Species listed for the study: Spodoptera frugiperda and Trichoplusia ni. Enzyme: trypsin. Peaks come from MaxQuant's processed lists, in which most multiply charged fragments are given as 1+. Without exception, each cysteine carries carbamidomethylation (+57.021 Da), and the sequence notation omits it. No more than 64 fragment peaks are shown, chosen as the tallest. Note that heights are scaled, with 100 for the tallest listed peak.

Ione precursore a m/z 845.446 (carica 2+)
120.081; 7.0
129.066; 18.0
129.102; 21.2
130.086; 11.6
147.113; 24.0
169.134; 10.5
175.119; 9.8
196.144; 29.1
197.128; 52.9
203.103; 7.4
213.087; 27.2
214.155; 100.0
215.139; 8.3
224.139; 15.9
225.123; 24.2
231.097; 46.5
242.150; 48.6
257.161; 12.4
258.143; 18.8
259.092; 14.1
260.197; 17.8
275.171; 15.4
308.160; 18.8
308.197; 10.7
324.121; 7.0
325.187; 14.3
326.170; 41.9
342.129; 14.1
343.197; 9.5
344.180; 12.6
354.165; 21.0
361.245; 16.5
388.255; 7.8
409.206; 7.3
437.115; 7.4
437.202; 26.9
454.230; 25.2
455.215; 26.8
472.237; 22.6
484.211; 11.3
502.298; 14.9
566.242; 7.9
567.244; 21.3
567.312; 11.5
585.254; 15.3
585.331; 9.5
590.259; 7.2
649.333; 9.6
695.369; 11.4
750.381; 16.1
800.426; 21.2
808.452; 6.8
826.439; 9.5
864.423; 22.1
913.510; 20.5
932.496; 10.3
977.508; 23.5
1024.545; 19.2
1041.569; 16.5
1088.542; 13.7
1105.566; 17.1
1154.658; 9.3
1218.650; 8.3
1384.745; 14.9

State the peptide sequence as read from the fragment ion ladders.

A neutral mass of 1688.877 Da follows from the precursor at m/z 845.446 with charge 2+.

Beginning at water plus a proton (19.018), read the y ions from the C-terminus:
y1 147.113: +128.095 = K
y2 275.171: +128.058 = Q
y3 388.255: +113.084 = L/I
y4 502.298: +114.043 = N
y5 649.333: +147.035 = M(+15.99)
y6 750.381: +101.048 = T
y7 864.423: +114.042 = N
y8 977.508: +113.085 = L/I
y9 1105.566: +128.058 = Q
y10 1218.650: +113.084 = L/I
From the last y ion to the whole peptide (MH+): 471.23 = a gap, left open

b series, read from the N-terminus, starting from a proton (1.007):
b2 242.150: +241.143 = a gap that may be L/I + Q (this step gives no order)
b3 343.197: +101.047 = T
b4 472.237: +129.040 = E

Together the steps give [241.143]TELQLNTM(ox)NLQK, with each open stretch written as its mass. Leu and Ile weigh the same, so both are written L.

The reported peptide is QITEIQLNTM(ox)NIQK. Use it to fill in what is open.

QI weighs 241.143, for the gap of 241.143.
Peptide mass: 1688.877 Da (calculated).

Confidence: 0.99
Peak assignments:
147.113 y1
275.171 y2
388.255 y3
502.298 y4
649.333 y5
750.381 y6
864.423 y7
977.508 y8
1105.566 y9
1218.650 y10
242.150 b2
343.197 b3
472.237 b4
129.102 y1-18
130.086 y1-17
257.161 y2-18
258.143 y2-17
585.331 y5-64
800.426 y7-64
913.510 y8-64
1041.569 y9-64
1088.542 y9-17
1154.658 y10-64
1384.745 y12-64
224.139 b2-18
225.123 b2-17
325.187 b3-18
326.170 b3-17
454.230 b4-18
455.215 b4-17
567.312 b5-18
695.369 b6-18
808.452 b7-18
214.155 a2
197.128 int. IT-18
203.103 int. TE-28
213.087 int. TE-18
215.139 int. IT
231.097 int. TE
344.180 int. ITE